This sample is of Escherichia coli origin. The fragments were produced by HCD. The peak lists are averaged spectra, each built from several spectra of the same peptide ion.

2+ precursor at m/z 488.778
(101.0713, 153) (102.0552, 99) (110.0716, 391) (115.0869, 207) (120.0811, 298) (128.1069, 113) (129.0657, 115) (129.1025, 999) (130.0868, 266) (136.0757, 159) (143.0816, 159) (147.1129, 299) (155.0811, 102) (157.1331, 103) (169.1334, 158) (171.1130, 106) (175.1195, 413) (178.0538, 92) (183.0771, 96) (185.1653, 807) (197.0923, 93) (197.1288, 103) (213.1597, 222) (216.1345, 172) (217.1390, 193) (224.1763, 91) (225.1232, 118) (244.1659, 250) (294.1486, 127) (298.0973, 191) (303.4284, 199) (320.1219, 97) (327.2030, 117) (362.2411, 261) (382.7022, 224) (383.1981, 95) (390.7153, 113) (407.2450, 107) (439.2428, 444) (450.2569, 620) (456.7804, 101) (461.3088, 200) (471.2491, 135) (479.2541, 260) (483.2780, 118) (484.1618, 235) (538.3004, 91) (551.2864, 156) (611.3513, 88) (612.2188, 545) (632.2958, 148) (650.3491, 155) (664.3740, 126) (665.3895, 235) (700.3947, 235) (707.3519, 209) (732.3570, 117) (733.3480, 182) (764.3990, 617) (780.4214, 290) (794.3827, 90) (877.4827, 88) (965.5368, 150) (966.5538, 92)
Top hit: VLNVKEM[+15.9949]K (99%)
Calculated mass: 975.5423 Da; Matched intensity: 39%; Bond coverage: 6 of 7; Source protein: UDP-N-acetylmuramoylalanine--D-glutamate ligase (murD, P14900); Protein's organism: Escherichia coli
Labelled peaks:
147.1129	y1
294.1486	y2
551.2864	y4
650.3491	y5
764.3990	y6
382.7022	y6++
877.4827	y7
439.2428	y7++
213.1597	b2
327.2030	b3
129.1025	y1-H2O
130.0868	y1-NH3
700.3947	y6-CH4SO
407.2450	y7-CH4SO++
185.1653	a2
456.7804	precursor-CH4SO++
471.2491	internal NVKE
102.0552	imm(E)
383.1981	y6++ isotope